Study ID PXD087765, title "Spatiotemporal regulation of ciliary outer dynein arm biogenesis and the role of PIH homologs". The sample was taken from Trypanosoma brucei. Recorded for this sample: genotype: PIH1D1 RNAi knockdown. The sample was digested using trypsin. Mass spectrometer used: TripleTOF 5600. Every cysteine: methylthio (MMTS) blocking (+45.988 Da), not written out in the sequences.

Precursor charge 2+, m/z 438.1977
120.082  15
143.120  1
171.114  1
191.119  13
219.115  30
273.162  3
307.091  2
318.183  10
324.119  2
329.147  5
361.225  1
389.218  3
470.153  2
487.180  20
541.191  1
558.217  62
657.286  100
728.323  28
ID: FAVAYCR
Est. probability: 99%
Molecular formula: C39H58N10O9S2 | Calculated mass: 874.3830 Da | Error: -2.4 ppm | Bond coverage: 5 of 6 | Organism: Trypanosoma brucei | Neutral mass: 874.381 Da | Residues the ladder does not order: C6-R7
Fragment assignments: 120.08 Imm-F; 143.12 internal AV-28; 171.11 internal AV; 191.12 a2; 219.12 b2; 307.09 y2-17; 318.18 b3; 324.12 y2; 329.15 y5(2+); 361.23 a4; 389.22 b4; 470.15 y3-17; 487.18 y3; 541.19 y4-17; 558.22 y4; 657.29 y5; 728.32 y6